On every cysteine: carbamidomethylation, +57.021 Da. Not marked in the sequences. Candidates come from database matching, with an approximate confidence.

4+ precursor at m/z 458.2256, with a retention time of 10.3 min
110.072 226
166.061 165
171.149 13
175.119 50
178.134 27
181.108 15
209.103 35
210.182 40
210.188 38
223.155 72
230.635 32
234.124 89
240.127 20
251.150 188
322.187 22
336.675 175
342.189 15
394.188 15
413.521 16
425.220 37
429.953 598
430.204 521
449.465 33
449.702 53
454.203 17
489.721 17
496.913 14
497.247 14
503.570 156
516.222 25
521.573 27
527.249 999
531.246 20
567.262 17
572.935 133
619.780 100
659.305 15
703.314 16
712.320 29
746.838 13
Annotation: 110.07 (Imm-H), 175.12 (y1), 181.11 (internal HA-CO), 209.10 (internal HA), 223.16 (a2), 251.15 (b2), 322.19 (b3), 342.19 (internal AGGR), 413.52 (y10+++), 429.95 (y15++++), 430.20 (y15++++ isotope), 454.20 (y7++), 489.72 (y8++), 503.57 (y13+++), 527.25 (y14+++), 531.25 (y4-NH3), 572.94 (y15+++), 619.78 (y10++), 659.31 (y5-NH3)
Possible sequences:
1. IHAGGRPYACAQCGRR (90%)
Theoretical neutral mass: 1828.8686 Da
Precursor mass error: +2.6 ppm
Backbone bonds with an ion: 7 of 15
Order taken from the database: G4-R6, P7-Y8, C10-R15

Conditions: The sample was taken from Homo sapiens. Conditions of this sample: strain: U2OS; material: cells; method: Q Exactive HF. Protein cleavage by trypsin. Fragmentation by HCD.